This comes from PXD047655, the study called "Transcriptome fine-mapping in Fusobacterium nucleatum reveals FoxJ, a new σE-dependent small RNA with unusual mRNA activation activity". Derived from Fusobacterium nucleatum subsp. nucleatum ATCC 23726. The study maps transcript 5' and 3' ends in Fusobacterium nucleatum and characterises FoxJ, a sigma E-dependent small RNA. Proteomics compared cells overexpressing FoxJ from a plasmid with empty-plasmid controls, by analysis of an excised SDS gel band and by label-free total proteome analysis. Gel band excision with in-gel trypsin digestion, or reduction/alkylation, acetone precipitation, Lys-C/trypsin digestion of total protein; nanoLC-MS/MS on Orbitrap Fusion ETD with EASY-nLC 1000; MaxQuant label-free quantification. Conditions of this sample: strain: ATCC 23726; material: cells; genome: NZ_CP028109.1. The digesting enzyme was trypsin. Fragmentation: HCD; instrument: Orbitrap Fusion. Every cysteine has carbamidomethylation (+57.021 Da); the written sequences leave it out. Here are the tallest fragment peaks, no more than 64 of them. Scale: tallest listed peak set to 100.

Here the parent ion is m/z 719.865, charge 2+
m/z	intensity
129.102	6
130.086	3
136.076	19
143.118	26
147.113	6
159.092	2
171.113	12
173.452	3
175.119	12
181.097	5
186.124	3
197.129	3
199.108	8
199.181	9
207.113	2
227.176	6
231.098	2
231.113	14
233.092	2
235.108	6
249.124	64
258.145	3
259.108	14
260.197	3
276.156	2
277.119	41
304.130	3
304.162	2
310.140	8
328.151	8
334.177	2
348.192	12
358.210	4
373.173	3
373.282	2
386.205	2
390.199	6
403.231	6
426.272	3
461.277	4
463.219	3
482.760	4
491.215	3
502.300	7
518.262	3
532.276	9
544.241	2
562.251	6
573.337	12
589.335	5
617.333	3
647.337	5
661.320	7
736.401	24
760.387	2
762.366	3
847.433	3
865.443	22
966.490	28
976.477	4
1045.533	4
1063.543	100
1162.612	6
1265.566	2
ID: EFVPTEYAVVER
Confidence in the match: secure, 99%
Formula: C66H99N15O21 | Calculated mass: 1437.7140 Da | Intensity explained: 80% | Backbone bonds with an ion: 10 of 11 | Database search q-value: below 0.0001 | From protein: ABC transporter, substrate-binding protein, family 5 (HMPREF0397_1636, D5REK1) | Protein positions: 199-210 | Order taken from the database: E1-F2
Peak assignments:
129.102	6	n/a
130.086	3	n/a
136.076	19	imm. Y
143.118	26	internal AV-CO
147.113	6	n/a
159.092	2	n/a
171.113	12	internal AV
173.452	3	n/a
175.119	12	y1
181.097	5	internal PT-H2O
186.124	3	n/a
197.129	3	internal VP
199.108	8	internal PT
199.181	9	n/a
207.113	2	internal YA-CO
227.176	6	n/a
231.098	2	internal TE
231.113	14	n/a
233.092	2	n/a
235.108	6	internal YA
249.124	64	a2
258.145	3	n/a
259.108	14	b2-H2O
260.197	3	n/a
276.156	2	n/a
277.119	41	b2
304.130	3	n/a
304.162	2	y2
310.140	8	internal PTE-H2O
328.151	8	internal PTE
334.177	2	internal YAV
348.192	12	a3
358.210	4	n/a
373.173	3	n/a
373.282	2	n/a
386.205	2	y3-NH3
390.199	6	n/a
403.231	6	y3
426.272	3	n/a
461.277	4	n/a
463.219	3	internal EYAV
482.760	4	n/a
491.215	3	internal PTEY
502.300	7	y4
518.262	3	n/a
532.276	9	y9++
544.241	2	n/a
562.251	6	internal PTEYA
573.337	12	y5
589.335	5	n/a
617.333	3	n/a
647.337	5	n/a
661.320	7	internal PTEYAV
736.401	24	y6
760.387	2	n/a
762.366	3	n/a
847.433	3	y7-H2O
865.443	22	y7
966.490	28	y8
976.477	4	n/a
1045.533	4	y9-H2O
1063.543	100	y9
1162.612	6	y10
1265.566	2	n/a